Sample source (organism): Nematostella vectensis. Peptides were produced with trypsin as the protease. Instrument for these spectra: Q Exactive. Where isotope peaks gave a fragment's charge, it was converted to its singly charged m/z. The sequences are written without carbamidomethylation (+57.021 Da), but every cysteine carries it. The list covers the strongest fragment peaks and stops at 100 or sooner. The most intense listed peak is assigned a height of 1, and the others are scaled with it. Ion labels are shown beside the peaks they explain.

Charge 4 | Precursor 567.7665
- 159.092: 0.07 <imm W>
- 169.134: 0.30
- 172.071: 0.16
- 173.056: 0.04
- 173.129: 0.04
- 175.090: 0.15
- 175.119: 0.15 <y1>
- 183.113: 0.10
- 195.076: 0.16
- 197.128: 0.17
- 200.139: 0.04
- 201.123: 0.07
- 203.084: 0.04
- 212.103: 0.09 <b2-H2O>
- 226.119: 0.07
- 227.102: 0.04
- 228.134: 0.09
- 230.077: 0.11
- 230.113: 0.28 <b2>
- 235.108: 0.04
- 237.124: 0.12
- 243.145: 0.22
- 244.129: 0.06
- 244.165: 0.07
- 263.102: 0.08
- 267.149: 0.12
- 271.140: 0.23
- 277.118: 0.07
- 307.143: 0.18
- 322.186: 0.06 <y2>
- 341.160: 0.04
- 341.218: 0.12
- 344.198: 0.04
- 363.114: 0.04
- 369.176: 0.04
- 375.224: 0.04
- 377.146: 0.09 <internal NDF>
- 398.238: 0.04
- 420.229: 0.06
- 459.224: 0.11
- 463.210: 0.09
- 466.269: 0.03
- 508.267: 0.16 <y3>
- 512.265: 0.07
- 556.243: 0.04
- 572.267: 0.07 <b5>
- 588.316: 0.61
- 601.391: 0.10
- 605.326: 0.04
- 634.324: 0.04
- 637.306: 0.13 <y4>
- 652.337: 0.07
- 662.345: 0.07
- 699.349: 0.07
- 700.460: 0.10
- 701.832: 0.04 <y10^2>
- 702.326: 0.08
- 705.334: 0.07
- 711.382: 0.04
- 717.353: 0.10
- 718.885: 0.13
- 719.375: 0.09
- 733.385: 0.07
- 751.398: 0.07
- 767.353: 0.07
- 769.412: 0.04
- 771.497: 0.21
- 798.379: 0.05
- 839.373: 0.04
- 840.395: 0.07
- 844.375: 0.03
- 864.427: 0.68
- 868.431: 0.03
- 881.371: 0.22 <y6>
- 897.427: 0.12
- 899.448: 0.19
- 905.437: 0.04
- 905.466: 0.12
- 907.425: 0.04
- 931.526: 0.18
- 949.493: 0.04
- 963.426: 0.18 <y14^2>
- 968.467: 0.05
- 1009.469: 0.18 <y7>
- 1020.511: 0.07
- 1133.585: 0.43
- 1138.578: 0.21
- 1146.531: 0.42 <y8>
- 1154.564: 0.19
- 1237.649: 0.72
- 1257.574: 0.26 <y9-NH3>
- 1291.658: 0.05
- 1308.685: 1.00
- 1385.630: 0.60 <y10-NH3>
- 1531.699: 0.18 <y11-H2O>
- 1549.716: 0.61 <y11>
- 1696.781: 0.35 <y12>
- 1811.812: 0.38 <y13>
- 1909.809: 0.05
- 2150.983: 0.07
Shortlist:
1) TQLNDFFQQHKDEEWFR, 0.99
Modified residues: none
Formula: C103H142N28O31
Monoisotopic mass: 2267.0396 Da
Intensity explained: 31%
Cleavages seen: 13 of 16
Protein match: Ars2/serrate-like protein (NEMVEDRAFT_v1g239938, A7RQB5)
Residues: 187-203
Stretches of unproven order: T1-Q2, D12-E13